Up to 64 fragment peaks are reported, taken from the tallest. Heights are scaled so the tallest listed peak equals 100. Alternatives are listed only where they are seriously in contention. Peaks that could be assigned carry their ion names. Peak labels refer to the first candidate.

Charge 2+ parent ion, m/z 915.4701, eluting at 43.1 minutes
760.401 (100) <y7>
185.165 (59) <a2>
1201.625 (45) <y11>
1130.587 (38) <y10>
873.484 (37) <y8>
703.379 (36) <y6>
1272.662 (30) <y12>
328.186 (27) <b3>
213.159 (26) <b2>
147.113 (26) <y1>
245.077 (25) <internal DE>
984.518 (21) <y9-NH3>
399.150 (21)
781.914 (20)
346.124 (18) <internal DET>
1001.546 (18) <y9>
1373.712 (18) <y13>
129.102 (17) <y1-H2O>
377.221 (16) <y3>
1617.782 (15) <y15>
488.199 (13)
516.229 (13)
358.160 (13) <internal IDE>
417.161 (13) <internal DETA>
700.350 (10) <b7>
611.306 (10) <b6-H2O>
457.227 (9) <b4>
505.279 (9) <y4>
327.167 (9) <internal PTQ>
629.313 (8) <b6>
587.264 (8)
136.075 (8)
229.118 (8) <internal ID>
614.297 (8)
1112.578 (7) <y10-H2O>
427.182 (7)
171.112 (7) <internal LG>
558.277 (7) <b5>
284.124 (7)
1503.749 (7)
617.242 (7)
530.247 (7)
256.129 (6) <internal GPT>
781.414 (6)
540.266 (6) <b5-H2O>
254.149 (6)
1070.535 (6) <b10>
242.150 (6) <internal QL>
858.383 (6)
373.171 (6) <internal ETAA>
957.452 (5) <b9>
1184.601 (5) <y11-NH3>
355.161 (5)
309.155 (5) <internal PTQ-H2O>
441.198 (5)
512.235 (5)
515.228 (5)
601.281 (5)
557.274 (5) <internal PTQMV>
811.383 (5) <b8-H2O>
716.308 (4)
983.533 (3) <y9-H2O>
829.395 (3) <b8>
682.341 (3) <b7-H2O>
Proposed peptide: VIDETAAEQLGPTQMVK [99%]
Monoisotopic mass: 1828.9241 Da; Precursor error: +0.9 ppm; Matched intensity: 81%; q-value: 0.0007; Neutral mass: 1828.926 Da; Order taken from the database: V1-I2, P12-T13, M15-V16

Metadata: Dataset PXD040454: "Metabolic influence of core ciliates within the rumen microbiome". Sample organism: Capra hircus. Rumen fluid bead-beaten in SDS/DTT lysis buffer, short SDS-PAGE clean-up, in-gel trypsin digestion, C18 ZipTip; nano-LC-MS/MS on Q Exactive HF, label-free quantification (FragPipe/MSFragger, IonQuant). The protein sample was treated with trypsin for digestion. Recorded on Q Exactive HF.